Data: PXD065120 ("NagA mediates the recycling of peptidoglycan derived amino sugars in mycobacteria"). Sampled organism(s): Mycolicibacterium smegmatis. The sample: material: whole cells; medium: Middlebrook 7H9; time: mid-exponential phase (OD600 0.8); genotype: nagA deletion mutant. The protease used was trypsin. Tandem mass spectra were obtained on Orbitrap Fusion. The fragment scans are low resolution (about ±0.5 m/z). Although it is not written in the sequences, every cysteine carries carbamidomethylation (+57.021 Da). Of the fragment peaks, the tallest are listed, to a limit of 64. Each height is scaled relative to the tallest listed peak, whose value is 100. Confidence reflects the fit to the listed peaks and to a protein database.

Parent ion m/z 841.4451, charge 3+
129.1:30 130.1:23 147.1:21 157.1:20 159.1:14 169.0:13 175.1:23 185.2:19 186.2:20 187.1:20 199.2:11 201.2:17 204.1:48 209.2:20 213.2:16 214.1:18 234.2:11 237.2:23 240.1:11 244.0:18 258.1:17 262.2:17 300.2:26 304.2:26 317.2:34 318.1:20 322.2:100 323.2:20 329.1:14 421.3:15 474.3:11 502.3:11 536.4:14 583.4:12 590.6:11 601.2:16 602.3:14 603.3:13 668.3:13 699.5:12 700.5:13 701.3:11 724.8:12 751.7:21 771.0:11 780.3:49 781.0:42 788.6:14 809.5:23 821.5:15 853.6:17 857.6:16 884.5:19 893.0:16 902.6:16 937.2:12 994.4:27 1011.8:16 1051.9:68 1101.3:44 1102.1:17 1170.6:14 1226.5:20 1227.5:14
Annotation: 147.1 y1 +K | 204.1 y2 +G | 317.2 y3 +L | 159.1 y3²⁺ | 751.7 y14²⁺ | 857.6 y16²⁺ +LV | 893.0 y17²⁺ +A | 1051.9 y20²⁺ +DDS | 1101.3 y21²⁺ +V | 780.3 y22³⁺ +H | 185.2 b2 +AL | 322.2 b3 +H | 421.3 b4 +V | 536.4 b5 +D | 809.5 b8 +DSA | 590.6 b12²⁺ | 129.1 y1-H2O | 300.2 y3-NH3 | 304.2 b3-H2O | 157.1 a2
Rank 1: ALHVDDSALVTGVNDRVQLSDLGK
ID confidence: very strong, 99%
Competing matches: none found
Modifications: none
Chemical formula: C107H180N32O38
Bond coverage: 11 of 23
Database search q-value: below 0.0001
Protein: Bifunctional protein GlmU (glmU, A0R3C7)
Precursor neutral mass: 2521.313 Da
Order not fixed by the main ion series: A1-L2, D6-S7, L9-V10, T11-G12, V13-D21